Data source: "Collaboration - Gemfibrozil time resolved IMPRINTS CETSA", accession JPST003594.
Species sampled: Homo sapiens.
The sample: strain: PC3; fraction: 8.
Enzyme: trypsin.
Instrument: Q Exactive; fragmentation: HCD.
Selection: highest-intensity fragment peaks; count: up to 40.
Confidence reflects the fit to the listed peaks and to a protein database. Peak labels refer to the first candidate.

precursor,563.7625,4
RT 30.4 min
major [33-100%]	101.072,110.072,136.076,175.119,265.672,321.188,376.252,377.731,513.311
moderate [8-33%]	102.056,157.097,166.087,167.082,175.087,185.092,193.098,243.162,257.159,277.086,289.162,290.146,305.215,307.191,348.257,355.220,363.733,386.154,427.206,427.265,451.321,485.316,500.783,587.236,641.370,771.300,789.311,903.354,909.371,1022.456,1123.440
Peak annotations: 101.072 (immonium Q), 102.056 (immonium E), 110.072 (immonium H), 136.076 (immonium Y), 175.119 (y1+), 257.159 (b2++), 277.086 (int(M[Oxidation]E)), 290.146 (y2+), 305.215 (intact tag), 321.188 (b3++), 348.257 (a1+), 376.252 (b1+), 377.731 (b4++), 386.154 (y5-H2O++), 427.206 (y3+), 427.265 (b5++), 485.316 (a2+), 500.783 (b6++), 513.311 (b2+), 587.236 (y4+), 641.370 (b3+), 771.300 (y5-H2O+), 789.311 (y5+), 903.354 (y6+), 1123.440 (y8+)
Leading candidate: [TMTpro]-AHQLVM[Oxidation]EGYNW[Oxidation]C[Carbamidomethyl]HDR
Conf.: highly likely
Alternatives: none in contention
Modified residues: a TMTpro tag on the N-terminus, oxidation on M6, oxidation on W11 and carbamidomethylation on C12; Chemical formula: C90[13C]7H143N27[15N]2O29S2; Calculated monoisotopic mass: 2251.0223 Da; Mass error: -0.6 ppm; Bond coverage: 13 of 14; Order taken from the database: G8-Y9